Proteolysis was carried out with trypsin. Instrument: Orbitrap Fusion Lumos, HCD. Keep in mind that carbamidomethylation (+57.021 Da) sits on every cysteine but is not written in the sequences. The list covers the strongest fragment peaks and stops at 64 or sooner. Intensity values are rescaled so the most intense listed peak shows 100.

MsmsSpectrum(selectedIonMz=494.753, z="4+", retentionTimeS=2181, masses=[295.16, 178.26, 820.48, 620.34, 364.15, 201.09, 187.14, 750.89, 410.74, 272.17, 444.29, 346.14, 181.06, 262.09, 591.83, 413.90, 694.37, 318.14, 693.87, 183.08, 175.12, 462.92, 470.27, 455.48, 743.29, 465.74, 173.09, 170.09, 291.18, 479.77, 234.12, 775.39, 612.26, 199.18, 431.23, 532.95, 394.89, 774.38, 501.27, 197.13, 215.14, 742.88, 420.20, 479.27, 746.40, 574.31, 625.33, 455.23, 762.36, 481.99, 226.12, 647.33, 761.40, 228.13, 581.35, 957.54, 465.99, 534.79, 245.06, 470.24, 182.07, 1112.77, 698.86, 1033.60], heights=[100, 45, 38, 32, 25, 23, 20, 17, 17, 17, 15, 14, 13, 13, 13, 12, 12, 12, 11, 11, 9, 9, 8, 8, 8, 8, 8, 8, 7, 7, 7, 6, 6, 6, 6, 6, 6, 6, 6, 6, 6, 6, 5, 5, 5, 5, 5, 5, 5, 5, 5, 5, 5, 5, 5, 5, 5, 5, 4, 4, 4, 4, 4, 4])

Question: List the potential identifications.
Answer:
1. NM(+15.99)TLNFGPQHPAAHGVLR 99%

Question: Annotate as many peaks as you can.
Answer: 175.12 -> y_1 | 245.06 -> b_2-NH3 | 262.09 -> b_2 | 291.18 -> y_5(2+) | 394.89 -> y_11(3+) | 410.74 -> y_8(2+) | 413.90 -> y_12(3+) | 420.20 -> internal-GPQH | 444.29 -> y_4 | 462.92 -> y_13(3+) | 479.27 -> y_9(2+) | 534.79 -> y_10-NH3(2+) | 581.35 -> y_5 | 591.83 -> y_11(2+) | 620.34 -> y_12(2+) | 693.87 -> y_13(2+) | 694.37 -> y_13(2+) M+1 | 750.89 -> y_14(2+) | 820.48 -> y_8 | 957.54 -> y_9

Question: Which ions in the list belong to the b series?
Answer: b2.

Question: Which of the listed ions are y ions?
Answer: y1, y4, y5, y8, y9, y11, y12, y13 and y14.